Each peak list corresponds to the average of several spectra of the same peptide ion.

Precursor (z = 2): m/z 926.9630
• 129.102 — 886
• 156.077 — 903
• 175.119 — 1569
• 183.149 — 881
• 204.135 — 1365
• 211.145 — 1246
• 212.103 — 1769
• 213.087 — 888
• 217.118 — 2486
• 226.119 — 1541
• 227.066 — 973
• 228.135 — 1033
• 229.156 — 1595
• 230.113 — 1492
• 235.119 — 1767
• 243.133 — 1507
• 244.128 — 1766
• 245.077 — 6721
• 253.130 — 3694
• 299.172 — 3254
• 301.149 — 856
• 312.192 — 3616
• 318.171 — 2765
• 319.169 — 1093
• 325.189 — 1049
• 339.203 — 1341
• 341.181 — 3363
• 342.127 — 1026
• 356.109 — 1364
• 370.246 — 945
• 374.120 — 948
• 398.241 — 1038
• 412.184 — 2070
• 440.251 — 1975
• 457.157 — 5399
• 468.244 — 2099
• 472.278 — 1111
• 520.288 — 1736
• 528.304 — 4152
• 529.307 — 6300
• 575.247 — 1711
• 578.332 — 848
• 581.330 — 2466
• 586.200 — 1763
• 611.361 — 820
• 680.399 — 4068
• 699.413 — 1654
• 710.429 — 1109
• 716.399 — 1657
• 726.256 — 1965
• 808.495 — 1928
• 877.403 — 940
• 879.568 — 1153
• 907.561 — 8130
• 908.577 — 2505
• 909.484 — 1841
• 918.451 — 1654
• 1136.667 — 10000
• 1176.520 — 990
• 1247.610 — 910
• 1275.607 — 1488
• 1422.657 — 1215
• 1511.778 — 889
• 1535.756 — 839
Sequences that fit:
1. EADRYIEQGNVFLNGK (prob. 0.90)
Mods: none
Formula: C81H125N23O27
Theoretical neutral mass: 1851.9115 Da
Intensity explained: 12%
From protein: Dual-specificity RNA pseudouridine synthase RluF (rluF, P32684)
Organism: Escherichia coli
Peak annotations:
| m/z | ion |
|---|---|
| 129.10 | y1-H2O |
| 204.14 | y2 |
| 301.15 | y3-NH3 |
| 318.17 | y3 |
| 319.17 | y3 M+1 |
| 578.33 | y5 |
| 877.40 | b7 |
| 918.45 | parent-NH3 2+ |
| 1176.52 | b10 |
| 1247.61 | a11 |
| 1275.61 | b11 |
| 1422.66 | b12 |
| 1535.76 | b13 |

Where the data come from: This sample is of Escherichia coli origin. Fragment ions were generated by HCD.